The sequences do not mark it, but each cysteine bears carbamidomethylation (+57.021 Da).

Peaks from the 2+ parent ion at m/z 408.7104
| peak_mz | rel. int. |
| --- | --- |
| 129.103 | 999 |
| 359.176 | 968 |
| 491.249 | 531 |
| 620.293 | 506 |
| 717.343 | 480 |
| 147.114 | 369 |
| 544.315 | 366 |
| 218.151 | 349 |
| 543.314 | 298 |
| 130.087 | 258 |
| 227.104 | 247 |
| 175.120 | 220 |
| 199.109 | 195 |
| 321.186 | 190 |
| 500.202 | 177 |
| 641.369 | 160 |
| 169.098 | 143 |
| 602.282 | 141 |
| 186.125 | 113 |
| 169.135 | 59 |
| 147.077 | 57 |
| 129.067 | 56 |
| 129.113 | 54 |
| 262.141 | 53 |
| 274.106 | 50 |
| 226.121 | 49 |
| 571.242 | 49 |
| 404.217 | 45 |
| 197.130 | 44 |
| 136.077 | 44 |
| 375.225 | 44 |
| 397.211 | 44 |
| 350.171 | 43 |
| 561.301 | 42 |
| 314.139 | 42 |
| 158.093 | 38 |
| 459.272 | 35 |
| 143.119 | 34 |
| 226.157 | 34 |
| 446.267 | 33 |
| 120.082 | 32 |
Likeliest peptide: VPESGEAK
Est. probability: 99%
Could also be: none
PTMs: none
Molecular formula: C34H57N9O14
Precursor mass error: +4.6 ppm
Share of listed intensity explained: 72%
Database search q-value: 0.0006
Precursor neutral mass: 815.406 Da
Peak identities: y1-H2O at 129.103, y1-NH3 at 130.087, y1 at 147.114, a2 at 169.135, b2 at 197.130, int PE-CO at 199.109, y2 at 218.151, int PE at 227.104, int ESG at 274.106, int PES at 314.139, y7-H2O++ at 350.171, y7++ at 359.176, y4 at 404.217, y5 at 491.249, int PESGE at 500.202, int PESGEA at 571.242, y6-H2O at 602.282, y6 at 620.293, y7 at 717.343

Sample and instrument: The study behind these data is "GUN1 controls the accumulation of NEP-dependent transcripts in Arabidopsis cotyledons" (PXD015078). The sample is from Arabidopsis thaliana. Recorded for this sample: strain: Col-0; genotype: wild type; material: seedlings (cotyledons); treatment: lincomycin; time: 6 days after sowing; extract: soluble protein fraction. The sample was digested using trypsin. Spectrometer: Q Exactive.